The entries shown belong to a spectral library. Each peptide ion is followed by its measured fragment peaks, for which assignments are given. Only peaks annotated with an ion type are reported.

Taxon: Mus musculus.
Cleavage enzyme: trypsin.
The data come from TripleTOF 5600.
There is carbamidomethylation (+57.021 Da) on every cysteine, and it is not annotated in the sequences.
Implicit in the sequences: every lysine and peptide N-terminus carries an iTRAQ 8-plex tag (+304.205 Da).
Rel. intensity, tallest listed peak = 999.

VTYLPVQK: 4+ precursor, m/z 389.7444
101.072; 64 [Q immonium],
136.075; 618 [Y immonium],
305.213; 446 [tag ion],
376.284; 116 [a1],
404.278; 450 [b1],
451.314; 999 [y1],
487.315; 492 [b2-H2O],
505.327; 314 [b2],
562.345; 297 [y2-NH3],
579.376; 214 [y2],
640.391; 86 [a3],
650.384; 146 [b3-H2O],
668.391; 261 [b3],
678.451; 67 [y3],
775.495; 63 [y4],
781.477; 76 [b4]
Reliability: 99%

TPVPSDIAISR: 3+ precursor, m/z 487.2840
157.097; 104 [internal-PS-CO],
157.133; 53 [internal-IA-CO],
158.093; 86 [y1-NH3],
167.081; 40 [internal-PS-H2O],
175.119; 213 [y1],
185.093; 77 [internal-PS],
185.128; 84 [internal-IA],
201.122; 93 [internal-IS],
229.119; 51 [internal-DI],
245.124; 154 [y2-NH3],
262.152; 81 [y2],
282.109; 149 [internal-PSD-H2O],
298.141; 29 [internal-SDI-H2O],
300.120; 392 [internal-PSD],
300.154; 75 [internal-DIA],
305.210; 88 [tag ion],
316.151; 108 [internal-SDI],
358.210; 69 [y3-NH3],
375.235; 92 [y3],
378.263; 44 [a1],
387.187; 112 [internal-SDIA],
406.259; 758 [b1],
413.202; 82 [internal-PSDI],
429.249; 56 [y4-NH3],
446.272; 307 [y4],
484.242; 132 [internal-PSDIA],
485.296; 56 [b2-H2O],
503.312; 61 [b2],
541.344; 38 [y5-H2O],
559.358; 665 [y5],
574.385; 96 [a3],
597.324; 27 [internal-PSDIAI],
602.381; 179 [b3],
674.386; 272 [y6],
743.409; 70 [y7-H2O],
761.417; 584 [y7],
840.454; 191 [y8-H2O],
841.431; 25 [y8-NH3],
858.468; 999 [y8],
901.502; 27 [b6]
Reliability: 99%

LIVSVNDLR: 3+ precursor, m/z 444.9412
112.088; 26 [R-NH3 immonium],
158.093; 84 [y1-NH3],
159.113; 204 [internal-VS-CO],
169.098; 24 [internal-VS-H2O],
175.119; 250 [y1],
187.108; 81 [internal-VS],
202.083; 16 [internal-ND-CO],
214.117; 16 [internal-VN],
230.077; 63 [internal-ND],
271.177; 88 [y2-NH3],
288.205; 655 [y2],
305.211; 181 [tag ion],
329.148; 32 [internal-VND],
386.205; 26 [y3-NH3],
390.300; 155 [a1],
403.228; 41 [y3],
416.180; 46 [internal-SVND],
418.295; 999 [b1],
500.250; 45 [y4-NH3],
503.382; 58 [a2],
517.272; 133 [y4],
531.377; 303 [b2],
616.341; 118 [y5],
630.442; 34 [b3],
686.348; 40 [y6-NH3],
699.479; 16 [b4-H2O],
703.373; 434 [y6],
784.419; 22 [y7-H2O],
802.440; 161 [y7],
915.520; 18 [y8]
Reliability: 99%